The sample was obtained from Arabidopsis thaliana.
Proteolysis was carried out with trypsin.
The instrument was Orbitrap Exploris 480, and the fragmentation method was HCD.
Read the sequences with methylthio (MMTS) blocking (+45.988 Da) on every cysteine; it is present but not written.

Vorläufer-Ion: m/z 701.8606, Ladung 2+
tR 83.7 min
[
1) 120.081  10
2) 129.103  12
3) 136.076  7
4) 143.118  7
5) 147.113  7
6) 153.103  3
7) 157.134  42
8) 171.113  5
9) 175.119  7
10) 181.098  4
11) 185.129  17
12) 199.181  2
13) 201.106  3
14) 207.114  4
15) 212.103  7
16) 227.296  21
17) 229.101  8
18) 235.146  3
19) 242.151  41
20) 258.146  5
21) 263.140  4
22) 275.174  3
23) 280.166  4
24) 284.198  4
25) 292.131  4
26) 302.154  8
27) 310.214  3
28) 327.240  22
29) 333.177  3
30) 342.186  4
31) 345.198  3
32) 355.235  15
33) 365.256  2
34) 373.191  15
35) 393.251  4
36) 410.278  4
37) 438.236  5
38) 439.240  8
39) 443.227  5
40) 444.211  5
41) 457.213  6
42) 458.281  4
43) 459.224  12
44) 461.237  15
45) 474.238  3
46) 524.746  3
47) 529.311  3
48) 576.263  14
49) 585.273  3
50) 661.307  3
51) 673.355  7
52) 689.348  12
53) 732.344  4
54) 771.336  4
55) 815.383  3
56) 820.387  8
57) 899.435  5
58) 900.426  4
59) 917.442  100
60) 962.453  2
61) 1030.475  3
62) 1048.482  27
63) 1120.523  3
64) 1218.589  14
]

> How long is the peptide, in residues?
13 residues long.

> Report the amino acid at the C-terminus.
The residue is lysine (K).

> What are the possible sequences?
1. AIGLMPMIDQGEK: high, 90%

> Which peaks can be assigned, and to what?
- y1, 147.113
- y3, 333.177
- y4, 461.237
- y5, 576.263
- y6, 689.348
- y7, 820.387
- y8, 917.442
- y8^2, 459.224
- y9, 1048.482
- y9^2, 524.746
- y11, 1218.589
- b2, 185.129
- b3, 242.151
- b4, 355.235
- y1-H2O, 129.103
- y2-H2O, 258.146
- y4-H2O, 443.227
- y4-NH3, 444.211
- y8-H2O, 899.435
- y9-H2O, 1030.475
- a2, 157.134
- a4, 327.240
- IG-CO internal, 143.118
- IG internal, 171.113
- MP-CO internal, 201.106
- MP internal, 229.101
- IGL internal, 284.198
- GLM internal, 302.154
- LMP internal, 342.186
- PMID internal, 457.213
- PMIDQ internal, 585.273

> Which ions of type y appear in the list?
y1, y3, y4, y5, y6, y7, y8, y9 and y11.

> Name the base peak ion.
m/z: 917.442 | Ion: y8 | Description: the last 8 residues (PMIDQGEK), charge 1+